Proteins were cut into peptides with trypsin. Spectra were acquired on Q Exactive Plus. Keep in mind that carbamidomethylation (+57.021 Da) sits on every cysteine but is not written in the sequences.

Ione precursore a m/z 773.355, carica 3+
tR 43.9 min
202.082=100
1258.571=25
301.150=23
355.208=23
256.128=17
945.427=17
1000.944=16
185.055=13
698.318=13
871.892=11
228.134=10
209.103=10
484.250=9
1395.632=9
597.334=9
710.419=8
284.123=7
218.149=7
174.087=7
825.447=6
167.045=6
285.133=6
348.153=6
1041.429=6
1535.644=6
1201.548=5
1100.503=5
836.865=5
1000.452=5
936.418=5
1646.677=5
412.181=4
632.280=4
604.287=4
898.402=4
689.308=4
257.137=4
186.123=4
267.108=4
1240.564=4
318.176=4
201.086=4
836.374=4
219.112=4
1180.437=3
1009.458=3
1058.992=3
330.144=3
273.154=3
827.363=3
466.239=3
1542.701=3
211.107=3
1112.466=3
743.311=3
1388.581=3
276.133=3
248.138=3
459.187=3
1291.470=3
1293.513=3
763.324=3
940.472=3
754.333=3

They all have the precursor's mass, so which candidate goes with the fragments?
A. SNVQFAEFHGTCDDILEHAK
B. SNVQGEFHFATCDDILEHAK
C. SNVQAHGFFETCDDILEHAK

Final answer: A, SNVQFAEFHGTCDDILEHAK.

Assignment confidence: secure, 99%
Assignments:
a2 174.087
b2-NH3 185.055
internal AE 201.086
b2 202.082
internal HA 209.103
y2 218.149
internal FA 219.112
internal VQ 228.134
internal QF-CO 248.138
internal FH-CO 257.137
internal EH 267.108
a3 273.154
internal QF 276.133
b3-NH3 284.123
internal FH 285.133
b3 301.150
internal FAE-H2O 330.144
internal FAE 348.153
y3 355.208
b4-NH3 412.181
y4-H2O 466.239
y4 484.250
y5 597.334
y12-H2O^2 689.308
y12^2 698.318
y6 710.419
y7 825.447
y14-H2O^2 827.363
y14^2 836.374
y15^2 871.892
y16-H2O^2 936.418
y8 940.472
y16^2 945.427
y17-H2O^2 1000.452
y17-NH3^2 1000.944
y17^2 1009.458
y18^2 1058.992
y9 1100.503
y10 1201.548
y11-H2O 1240.564
y11 1258.571
y12 1395.632
y13 1542.701